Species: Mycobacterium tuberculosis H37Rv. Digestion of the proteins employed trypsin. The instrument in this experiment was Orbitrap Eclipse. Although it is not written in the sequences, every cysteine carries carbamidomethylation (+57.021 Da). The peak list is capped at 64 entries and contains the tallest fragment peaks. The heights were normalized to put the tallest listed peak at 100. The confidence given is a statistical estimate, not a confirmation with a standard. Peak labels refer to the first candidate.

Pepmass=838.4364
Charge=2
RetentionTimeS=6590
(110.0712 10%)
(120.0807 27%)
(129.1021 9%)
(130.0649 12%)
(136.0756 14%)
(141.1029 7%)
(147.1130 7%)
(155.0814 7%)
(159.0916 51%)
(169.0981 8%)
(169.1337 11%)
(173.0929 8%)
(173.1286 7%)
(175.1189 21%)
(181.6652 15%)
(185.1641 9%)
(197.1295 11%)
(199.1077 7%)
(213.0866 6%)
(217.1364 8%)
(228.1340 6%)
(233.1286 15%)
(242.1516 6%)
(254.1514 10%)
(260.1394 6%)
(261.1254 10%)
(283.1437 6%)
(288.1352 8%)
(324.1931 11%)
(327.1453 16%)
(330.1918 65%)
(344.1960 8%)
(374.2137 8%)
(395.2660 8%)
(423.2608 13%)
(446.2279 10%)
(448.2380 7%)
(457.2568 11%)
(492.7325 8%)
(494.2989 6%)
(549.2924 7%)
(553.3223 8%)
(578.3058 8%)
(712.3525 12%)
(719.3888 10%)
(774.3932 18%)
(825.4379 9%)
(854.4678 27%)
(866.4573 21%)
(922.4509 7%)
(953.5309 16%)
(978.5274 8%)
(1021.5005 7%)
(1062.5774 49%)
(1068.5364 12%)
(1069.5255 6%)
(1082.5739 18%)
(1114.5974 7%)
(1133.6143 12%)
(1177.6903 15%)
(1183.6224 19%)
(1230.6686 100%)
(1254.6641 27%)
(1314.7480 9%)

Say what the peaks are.
imm. F = 120.0807, imm. W = 159.0916, y1 = 175.1189, b3-H2O = 327.1453, internal-PVF = 344.1960, y3 = 374.2137, y6 = 719.3888, y7 = 866.4573, y9 = 1062.5774, y10 = 1133.6143, y11 = 1230.6686

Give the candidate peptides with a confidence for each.
GTWTPAPVFTMIAQR
Match probability: 99%

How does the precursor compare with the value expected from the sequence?
From the calculated m/z, 838.4349, an error of +1.8 ppm follows.

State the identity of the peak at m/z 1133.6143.
m/z 1133.6143 is due to y10, that is, the last 10 residues (APVFTMIAQR), charge 1+.